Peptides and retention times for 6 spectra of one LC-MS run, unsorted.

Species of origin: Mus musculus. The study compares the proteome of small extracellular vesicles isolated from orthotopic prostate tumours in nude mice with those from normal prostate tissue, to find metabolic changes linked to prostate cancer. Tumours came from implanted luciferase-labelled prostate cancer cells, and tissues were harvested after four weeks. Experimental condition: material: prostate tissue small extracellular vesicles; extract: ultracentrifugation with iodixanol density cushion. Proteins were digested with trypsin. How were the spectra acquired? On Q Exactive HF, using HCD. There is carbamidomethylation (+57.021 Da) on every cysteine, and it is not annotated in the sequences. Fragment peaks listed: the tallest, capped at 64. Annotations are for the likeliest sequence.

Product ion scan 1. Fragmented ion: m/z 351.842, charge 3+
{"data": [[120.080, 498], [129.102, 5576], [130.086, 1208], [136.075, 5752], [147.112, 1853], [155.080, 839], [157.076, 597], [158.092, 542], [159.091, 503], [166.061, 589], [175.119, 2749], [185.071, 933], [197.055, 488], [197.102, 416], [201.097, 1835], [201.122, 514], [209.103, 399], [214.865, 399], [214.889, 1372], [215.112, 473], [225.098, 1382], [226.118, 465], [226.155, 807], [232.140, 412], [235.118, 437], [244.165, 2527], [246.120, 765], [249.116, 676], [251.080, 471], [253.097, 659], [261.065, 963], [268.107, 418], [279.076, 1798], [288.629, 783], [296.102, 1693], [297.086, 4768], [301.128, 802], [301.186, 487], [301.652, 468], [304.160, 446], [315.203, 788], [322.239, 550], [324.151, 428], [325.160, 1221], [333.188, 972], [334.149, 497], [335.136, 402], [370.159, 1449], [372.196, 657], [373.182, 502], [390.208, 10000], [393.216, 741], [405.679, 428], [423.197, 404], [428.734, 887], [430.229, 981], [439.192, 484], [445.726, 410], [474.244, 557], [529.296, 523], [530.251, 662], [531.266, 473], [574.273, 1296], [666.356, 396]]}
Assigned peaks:
147.11,y1 +K
244.17,y2 +P
315.20,y3 +A
430.23,y4 +D
529.30,y5 +V
666.36,y6 +H
445.73,y8^2+ +HS
301.13,b2 +YH
370.16,b6^2+
405.68,b7^2+ +A
129.10,y1-H2O
130.09,y1-NH3
226.16,y2-H2O
423.20,int(HVDA)
439.19,int(SHVD)
136.08,immonium Y
Possible identities:
1. YHSHVDAPK (99%)
Retention time: 8.4 min

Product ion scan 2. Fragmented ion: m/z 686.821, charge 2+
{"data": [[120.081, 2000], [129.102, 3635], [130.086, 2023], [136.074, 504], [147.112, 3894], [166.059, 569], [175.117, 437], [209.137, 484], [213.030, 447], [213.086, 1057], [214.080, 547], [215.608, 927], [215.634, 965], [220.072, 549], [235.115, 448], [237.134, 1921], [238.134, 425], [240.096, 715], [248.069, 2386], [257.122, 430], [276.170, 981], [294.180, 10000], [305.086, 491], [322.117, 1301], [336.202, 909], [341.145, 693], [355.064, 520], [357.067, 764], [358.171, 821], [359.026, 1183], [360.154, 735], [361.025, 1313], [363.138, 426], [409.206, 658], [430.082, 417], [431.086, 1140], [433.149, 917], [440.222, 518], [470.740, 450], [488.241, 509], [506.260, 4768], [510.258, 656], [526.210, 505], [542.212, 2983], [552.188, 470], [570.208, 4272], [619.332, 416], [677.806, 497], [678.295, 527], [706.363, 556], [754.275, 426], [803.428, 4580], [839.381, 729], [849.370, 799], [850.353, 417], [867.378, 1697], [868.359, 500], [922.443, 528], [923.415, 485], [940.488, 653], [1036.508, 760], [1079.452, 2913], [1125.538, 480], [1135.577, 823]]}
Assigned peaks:
147.11,y1 +K
294.18,y2 +F
409.21,y3 +D
506.26,y4 +P
803.43,y7 +PSL
940.49,y8 +H
470.74,y8^2+
248.07,b2 +SC
305.09,b3 +G
433.15,b4 +Q
570.21,b5 +H
867.38,b8 +PSL
1079.45,b10 +PD
129.10,y1-H2O
130.09,y1-NH3
276.17,y2-H2O
849.37,b8-H2O
850.35,b8-NH3
220.07,a2
542.21,a5
839.38,a8
677.81,precursor-H2O^2+
213.09,int(PD)
360.15,int(PDF)
510.26,int(PSLPD)
120.08,immonium F
Possible identities:
1. SCGQHPSLPDFK (99%)
Retention time: 25.6 min

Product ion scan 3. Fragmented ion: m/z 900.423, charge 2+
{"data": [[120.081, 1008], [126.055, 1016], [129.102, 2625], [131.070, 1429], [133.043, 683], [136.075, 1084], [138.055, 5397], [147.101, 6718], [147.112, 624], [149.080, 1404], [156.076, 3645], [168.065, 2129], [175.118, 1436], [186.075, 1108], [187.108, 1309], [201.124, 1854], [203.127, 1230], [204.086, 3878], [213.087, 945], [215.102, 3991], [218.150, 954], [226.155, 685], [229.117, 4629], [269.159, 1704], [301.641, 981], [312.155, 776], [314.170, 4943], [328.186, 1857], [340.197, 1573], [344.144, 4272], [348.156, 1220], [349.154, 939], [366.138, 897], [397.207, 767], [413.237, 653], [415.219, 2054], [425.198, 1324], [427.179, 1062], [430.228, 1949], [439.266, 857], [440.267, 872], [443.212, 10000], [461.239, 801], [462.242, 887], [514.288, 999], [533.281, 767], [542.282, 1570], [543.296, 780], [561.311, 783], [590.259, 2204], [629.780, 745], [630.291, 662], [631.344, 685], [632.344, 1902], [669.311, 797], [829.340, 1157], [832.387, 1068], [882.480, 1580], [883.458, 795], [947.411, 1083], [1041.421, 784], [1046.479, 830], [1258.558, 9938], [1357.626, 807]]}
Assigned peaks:
147.11,y1 +K
218.15,y2 +A
430.23,y4 +PD
590.26,y5 +C
832.39,y7 +LE
947.41,y8 +D
1046.48,y9 +V
1258.56,y11 +PD
629.78,y11^2+
1357.63,y12 +V
215.10,b2 +VD
314.17,b3 +V
443.21,b4 +E
542.28,b5 +V
129.10,y1-H2O
201.12,y2-NH3
425.20,b4-H2O
187.11,a2
415.22,a4
514.29,a5
312.16,int(VPD)
328.19,int(VEV)
344.14,int(DVE)
427.18,int(PDVD)
669.31,int(PDVDLE)
133.04,immonium C(cam)
Possible identities:
1. VDVEVPDVDLECPDAK (99%)
Retention time: 40.4 min

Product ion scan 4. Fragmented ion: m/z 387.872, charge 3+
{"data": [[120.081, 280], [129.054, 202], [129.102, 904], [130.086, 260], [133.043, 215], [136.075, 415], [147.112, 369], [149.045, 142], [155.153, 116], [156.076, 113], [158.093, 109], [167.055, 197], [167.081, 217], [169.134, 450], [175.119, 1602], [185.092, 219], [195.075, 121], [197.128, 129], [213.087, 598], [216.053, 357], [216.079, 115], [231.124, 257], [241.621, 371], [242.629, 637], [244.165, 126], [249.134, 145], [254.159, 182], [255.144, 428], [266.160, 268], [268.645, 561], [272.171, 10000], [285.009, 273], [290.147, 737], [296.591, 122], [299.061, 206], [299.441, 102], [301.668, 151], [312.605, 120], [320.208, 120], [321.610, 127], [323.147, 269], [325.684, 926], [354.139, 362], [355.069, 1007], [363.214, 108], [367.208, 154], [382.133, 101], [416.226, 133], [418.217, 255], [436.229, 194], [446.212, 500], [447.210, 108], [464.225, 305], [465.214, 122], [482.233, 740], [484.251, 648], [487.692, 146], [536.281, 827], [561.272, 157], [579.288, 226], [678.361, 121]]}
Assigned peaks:
175.12,y1 +R
272.17,y2 +P
484.25,y4 +PD
242.63,y4^2+
266.16,b2 +KH
367.21,b3 +T
482.23,b4 +D
241.62,b4^2+
579.29,b5 +P
290.15,b5^2+
678.36,b6 +V
158.09,y1-NH3
254.16,y2-H2O
255.14,y2-NH3
249.13,b2-NH3
464.23,b4-H2O
561.27,b5-H2O
169.13,int(PV-CO)
185.09,int(DP-CO)
197.13,int(PV)
213.09,int(DP)
354.14,int(HTD)
Possible identities:
1. KHTDPVPDPR (99%)
Retention time: 8.7 min

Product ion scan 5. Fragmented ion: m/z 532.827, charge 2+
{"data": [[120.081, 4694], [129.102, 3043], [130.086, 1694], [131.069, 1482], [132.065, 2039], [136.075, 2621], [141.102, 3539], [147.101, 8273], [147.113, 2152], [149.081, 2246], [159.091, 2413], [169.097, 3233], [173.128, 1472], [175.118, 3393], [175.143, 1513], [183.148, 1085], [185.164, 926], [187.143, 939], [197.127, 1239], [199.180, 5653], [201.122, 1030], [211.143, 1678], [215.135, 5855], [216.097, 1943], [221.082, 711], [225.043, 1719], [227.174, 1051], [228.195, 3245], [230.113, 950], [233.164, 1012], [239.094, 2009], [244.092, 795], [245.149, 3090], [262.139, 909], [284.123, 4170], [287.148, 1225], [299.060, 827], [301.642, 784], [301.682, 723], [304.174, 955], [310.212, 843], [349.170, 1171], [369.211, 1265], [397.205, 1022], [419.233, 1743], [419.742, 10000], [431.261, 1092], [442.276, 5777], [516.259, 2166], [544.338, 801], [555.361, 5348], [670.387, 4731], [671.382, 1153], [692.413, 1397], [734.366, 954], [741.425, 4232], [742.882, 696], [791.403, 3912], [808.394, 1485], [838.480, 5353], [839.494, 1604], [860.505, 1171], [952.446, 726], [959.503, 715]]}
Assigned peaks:
175.12,y1 +R
442.28,y4 +PGL
555.36,y5 +L
670.39,y6 +D
741.43,y7 +A
838.48,y8 +P
419.74,y8^2+
227.17,b2 +LI
199.18,a2
284.12,int(PAD)
397.21,int(IPAD)
Possible identities:
1. LIPADLPGLR (99%)
Retention time: 40.9 min

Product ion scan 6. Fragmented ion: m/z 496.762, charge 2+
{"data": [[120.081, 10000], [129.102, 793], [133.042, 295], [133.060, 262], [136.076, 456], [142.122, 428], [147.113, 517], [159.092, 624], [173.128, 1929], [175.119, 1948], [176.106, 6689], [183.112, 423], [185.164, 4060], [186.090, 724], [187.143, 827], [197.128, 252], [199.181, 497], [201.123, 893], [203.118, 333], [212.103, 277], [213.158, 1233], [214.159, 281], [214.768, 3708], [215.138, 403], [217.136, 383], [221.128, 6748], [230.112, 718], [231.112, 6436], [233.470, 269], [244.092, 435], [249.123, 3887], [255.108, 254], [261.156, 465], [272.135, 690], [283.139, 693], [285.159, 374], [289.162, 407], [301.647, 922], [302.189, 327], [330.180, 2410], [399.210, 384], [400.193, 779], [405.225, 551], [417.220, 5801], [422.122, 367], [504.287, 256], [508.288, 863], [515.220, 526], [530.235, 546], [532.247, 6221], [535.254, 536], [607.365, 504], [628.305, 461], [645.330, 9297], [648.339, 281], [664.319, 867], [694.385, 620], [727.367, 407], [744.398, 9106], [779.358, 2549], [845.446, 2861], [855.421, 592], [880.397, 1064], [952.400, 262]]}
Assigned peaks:
175.12,y1 +R
289.16,y2 +N
417.22,y3 +Q
532.25,y4 +D
645.33,y5 +I
744.40,y6 +V
845.45,y7 +T
249.12,b2 +FT
272.14,y2-NH3
399.21,y3-H2O
400.19,y3-NH3
515.22,y4-NH3
628.31,y5-NH3
727.37,y6-NH3
231.11,b2-H2O
330.18,b3-H2O
221.13,a2
173.13,int(TV-CO)
183.11,int(TV-H2O)
185.16,int(VI-CO)
201.12,int(TV)
213.16,int(VI)
244.09,int(DQ)
120.08,immonium F
Possible identities:
1. FTVIDQNR (99%)
Retention time: 22.1 min